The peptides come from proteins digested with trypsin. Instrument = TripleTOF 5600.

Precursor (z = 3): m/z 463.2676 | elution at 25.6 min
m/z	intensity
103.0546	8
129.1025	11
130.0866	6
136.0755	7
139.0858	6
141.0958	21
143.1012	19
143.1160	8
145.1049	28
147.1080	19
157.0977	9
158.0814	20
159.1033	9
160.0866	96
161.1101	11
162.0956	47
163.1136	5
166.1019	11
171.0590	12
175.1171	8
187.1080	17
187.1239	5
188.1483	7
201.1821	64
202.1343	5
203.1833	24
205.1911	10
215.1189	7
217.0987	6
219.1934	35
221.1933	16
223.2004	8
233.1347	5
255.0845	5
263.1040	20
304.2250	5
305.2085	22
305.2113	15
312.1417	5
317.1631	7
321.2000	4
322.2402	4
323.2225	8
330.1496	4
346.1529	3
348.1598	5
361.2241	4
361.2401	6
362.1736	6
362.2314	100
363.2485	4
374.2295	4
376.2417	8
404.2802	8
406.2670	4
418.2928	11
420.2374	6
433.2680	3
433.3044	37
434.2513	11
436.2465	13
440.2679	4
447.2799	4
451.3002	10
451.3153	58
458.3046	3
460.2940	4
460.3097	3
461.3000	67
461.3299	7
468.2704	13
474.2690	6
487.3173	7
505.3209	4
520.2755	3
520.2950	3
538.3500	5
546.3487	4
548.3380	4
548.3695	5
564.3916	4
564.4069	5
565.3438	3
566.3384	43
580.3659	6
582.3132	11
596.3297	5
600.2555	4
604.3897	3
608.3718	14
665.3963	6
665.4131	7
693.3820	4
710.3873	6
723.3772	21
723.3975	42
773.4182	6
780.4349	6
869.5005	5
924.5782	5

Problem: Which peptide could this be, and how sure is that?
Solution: [iTRAQ8plex]-GVFDVDK[iTRAQ8plex]
Probability: 0.99

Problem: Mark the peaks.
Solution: 451.3153 [y1]; 566.3384 [y2]; 665.4131 [y3]; 780.4349 [y4]; 362.2314 [b1]; 461.3000 [b2]; 608.3718 [b3]; 723.3975 [b4]; 548.3380 [y2-H2O]; 433.3044 [a2]; 580.3659 [a3]; 305.2113 [cleaved tag]

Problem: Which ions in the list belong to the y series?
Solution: y1, y2, y3 and y4.

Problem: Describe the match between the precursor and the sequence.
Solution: Error in ppm: -11.4 (calculated m/z 463.2729).